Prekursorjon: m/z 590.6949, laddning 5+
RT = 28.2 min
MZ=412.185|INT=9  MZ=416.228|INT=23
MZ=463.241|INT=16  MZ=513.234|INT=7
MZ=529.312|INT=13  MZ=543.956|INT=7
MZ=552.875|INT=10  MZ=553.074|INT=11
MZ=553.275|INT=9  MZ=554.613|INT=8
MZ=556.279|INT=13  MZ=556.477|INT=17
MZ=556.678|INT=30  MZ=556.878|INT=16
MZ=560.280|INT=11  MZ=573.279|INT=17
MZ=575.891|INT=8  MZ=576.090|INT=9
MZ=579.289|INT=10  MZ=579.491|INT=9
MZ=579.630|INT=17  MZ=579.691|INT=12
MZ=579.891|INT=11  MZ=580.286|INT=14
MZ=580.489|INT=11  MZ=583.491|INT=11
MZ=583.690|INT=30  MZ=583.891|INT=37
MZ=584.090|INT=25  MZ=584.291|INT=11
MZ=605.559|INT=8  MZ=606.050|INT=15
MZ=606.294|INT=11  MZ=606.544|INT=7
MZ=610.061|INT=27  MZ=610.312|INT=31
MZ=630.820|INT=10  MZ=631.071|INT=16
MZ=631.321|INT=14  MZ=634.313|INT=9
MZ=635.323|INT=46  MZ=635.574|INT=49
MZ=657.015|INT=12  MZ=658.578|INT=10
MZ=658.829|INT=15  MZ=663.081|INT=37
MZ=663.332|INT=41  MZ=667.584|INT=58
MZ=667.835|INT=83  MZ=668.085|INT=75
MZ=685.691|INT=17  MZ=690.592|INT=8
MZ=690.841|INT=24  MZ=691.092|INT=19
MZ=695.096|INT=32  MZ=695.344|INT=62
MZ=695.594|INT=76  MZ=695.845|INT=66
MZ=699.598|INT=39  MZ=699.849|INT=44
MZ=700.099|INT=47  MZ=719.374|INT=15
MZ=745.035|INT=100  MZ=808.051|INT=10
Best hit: GPQETGSHTSGSRPPAPSSHGSLAHLGPSR, 0.60
Measured neutral mass: 2948.438 Da
Fragment assignments:
  412.185 b4+
  416.228 y4+
  513.234 b5+
  529.312 y5+
  579.289 y29^5
  579.491 y29^5 isotope
  579.691 y29^5 2nd isotope
  579.891 y29^5 3rd isotope
  685.691 y21+++
  719.374 y22+++

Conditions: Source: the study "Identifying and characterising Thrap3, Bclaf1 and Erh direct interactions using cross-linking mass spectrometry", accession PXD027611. The sample analysed here came from Mus musculus. Sample details: strain: mouse embryonic stem cells; material: nuclear extract; treatment: DSSO cross-linking; extract: anti-ARID1A immunoprecipitation, high-pH reversed-phase fractionated. Digestion of the proteins employed trypsin. Instrument: Orbitrap Fusion Lumos, CID.